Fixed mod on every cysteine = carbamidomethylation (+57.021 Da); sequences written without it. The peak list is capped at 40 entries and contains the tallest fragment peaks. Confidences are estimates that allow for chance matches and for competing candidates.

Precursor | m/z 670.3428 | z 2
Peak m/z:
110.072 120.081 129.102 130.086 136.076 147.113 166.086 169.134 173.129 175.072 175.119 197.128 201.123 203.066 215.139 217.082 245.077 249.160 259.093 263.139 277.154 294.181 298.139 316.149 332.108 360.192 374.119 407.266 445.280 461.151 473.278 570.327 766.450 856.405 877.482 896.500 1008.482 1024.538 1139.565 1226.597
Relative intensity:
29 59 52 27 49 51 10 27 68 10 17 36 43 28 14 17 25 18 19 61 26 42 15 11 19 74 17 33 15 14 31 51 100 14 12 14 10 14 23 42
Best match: ISDEEPVYLFK (very high, 99%)
Modifications: none
Molecular formula: C63H94N12O20
Error: +0.2 ppm
Backbone bonds with an ion: 8 of 10
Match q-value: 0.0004
Peak assignments: 120.081 = imm F | 129.102 = y1-H2O | 130.086 = y1-NH3 | 136.076 = imm Y | 147.113 = y1 | 169.134 = PV-CO internal | 173.129 = a2 | 175.072 = SD-CO internal | 197.128 = PV internal | 201.123 = b2 | 203.066 = SD internal | 217.082 = DE-CO internal | 245.077 = DE internal | 259.093 = EE internal | 263.139 = VY internal | 277.154 = y2-NH3 | 294.181 = y2 | 298.139 = b3-H2O | 316.149 = b3 | 332.108 = SDE internal | 360.192 = PVY internal | 374.119 = DEE internal | 407.266 = y3 | 461.151 = SDEE internal | 473.278 = PVYL internal | 570.327 = y4 | 766.450 = y6 | 877.482 = y7-H2O | 1024.538 = y8 | 1139.565 = y9 | 1226.597 = y10

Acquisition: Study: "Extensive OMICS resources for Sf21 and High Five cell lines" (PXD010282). Organisms in this study: Spodoptera frugiperda and Trichoplusia ni. Conditions of this sample: strain: Sf21; material: cells; extract: tryptic peptides, high pH reversed-phase prefractionated; method: MaxQuant Andromeda peak list, HCD FTMS. The protein sample was treated with trypsin for digestion. Peaks come from MaxQuant's processed lists, in which most multiply charged fragments are given as 1+.